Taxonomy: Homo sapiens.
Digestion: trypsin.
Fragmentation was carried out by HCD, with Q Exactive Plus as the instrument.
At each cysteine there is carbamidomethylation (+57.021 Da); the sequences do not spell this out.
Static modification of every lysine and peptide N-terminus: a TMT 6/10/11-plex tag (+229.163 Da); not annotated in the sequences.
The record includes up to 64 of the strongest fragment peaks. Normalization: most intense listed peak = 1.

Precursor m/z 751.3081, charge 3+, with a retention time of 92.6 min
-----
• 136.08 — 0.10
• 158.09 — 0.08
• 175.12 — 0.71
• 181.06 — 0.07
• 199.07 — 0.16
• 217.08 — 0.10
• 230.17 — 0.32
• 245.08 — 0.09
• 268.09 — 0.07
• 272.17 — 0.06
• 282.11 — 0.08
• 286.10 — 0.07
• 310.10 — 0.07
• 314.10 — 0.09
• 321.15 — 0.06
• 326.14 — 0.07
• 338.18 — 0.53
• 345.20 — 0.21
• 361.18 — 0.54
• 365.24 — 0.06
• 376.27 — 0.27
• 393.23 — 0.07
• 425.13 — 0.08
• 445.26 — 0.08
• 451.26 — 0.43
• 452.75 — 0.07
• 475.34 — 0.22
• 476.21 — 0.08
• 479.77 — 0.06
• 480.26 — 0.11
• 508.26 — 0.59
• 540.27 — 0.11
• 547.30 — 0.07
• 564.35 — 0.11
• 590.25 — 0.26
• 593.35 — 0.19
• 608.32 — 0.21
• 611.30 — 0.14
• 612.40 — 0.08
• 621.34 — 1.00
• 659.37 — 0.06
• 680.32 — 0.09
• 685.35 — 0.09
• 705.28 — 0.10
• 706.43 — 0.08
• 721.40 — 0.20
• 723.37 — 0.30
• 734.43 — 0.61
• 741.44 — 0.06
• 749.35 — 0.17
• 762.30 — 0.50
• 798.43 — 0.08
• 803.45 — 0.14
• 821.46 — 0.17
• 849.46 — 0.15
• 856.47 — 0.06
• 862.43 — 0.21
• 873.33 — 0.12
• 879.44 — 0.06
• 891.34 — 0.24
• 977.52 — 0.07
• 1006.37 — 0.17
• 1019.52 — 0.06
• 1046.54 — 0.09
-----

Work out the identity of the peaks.
175.12: y1 +R | 361.18: y3 +GE | 476.21: y4 +D | 590.25: y5 +N | 705.28: y6 +D | 762.30: y7 +G | 891.34: y8 +E | 1006.37: y9 +D | 345.20: b1 +D | 508.26: b2 +Y | 621.34: b3 +L | 734.43: b4 +L | 821.46: b5 +S | 158.09: y1-NH3 | 873.33: y8-H2O | 803.45: b5-H2O | 1019.52: b7-H3PO4 | 480.26: a2 | 593.35: a3 | 706.43: a4 | 199.07: int. SE-H2O | 217.08: int. SE | 245.08: int. ED | 136.08: immonium Y | 230.17: tag ion

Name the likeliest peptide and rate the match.
DYLLSES[+79.9663]EDEGDNDGER - 0.95

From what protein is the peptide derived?
U3 small nucleolar RNA-associated protein 14 homolog A (UTP14A, Q9BVJ6), residues 25 to 41.

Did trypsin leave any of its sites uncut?
Zero missed sites.

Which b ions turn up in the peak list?
b1, b2, b3, b4 and b5.